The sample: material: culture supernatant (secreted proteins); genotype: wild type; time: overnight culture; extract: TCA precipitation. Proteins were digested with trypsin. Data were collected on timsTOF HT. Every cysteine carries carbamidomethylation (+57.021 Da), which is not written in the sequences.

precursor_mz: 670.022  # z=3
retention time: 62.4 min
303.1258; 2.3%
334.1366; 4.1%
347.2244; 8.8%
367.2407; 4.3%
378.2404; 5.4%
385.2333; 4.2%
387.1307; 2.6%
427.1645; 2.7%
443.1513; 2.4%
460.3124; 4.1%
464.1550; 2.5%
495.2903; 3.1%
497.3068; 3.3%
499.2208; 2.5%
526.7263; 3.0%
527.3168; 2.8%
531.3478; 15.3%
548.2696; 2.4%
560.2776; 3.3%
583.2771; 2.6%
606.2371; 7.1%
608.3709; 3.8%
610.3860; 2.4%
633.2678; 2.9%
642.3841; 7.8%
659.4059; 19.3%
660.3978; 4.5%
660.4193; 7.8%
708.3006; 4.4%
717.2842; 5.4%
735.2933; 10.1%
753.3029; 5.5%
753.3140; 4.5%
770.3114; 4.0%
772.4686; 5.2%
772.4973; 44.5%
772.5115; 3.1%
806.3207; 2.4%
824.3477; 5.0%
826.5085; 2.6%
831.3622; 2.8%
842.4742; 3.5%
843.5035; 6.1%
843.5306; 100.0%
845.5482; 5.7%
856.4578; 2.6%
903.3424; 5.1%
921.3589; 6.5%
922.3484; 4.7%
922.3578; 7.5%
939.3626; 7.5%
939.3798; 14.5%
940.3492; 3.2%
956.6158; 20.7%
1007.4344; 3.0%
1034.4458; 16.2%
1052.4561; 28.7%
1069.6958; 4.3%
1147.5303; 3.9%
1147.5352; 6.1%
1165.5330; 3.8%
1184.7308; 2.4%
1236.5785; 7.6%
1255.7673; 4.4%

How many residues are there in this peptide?
19 residues long.

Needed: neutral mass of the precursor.
2007.044 Da, calculated as (m/z − 1.00728) × 3.

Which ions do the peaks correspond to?
347.2244 -> y3, 378.2404 -> y7-NH3(2+), 460.3124 -> y4, 531.3478 -> y5, 606.2371 -> b6, 642.3841 -> y6-NH3, 659.4059 -> y6, 735.2933 -> b7-H2O, 753.3029 -> b7, 772.4973 -> y7, 806.3207 -> b8-H2O, 824.3477 -> b8, 826.5085 -> y8-NH3, 843.5306 -> y8, 921.3589 -> b9-H2O, 922.3484 -> b9-NH3, 922.3578 -> b9-H2O 13C, 939.3626 -> b9, 956.6158 -> y9, 1034.4458 -> b10-H2O, 1052.4561 -> b10, 1069.6958 -> y10, 1147.5303 -> b11-H2O, 1165.5330 -> b11, 1184.7308 -> y11, 1236.5785 -> b12, 1255.7673 -> y12

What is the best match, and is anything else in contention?
1. SDSNTTFAN(deam)LIALQALTVK (almost certain)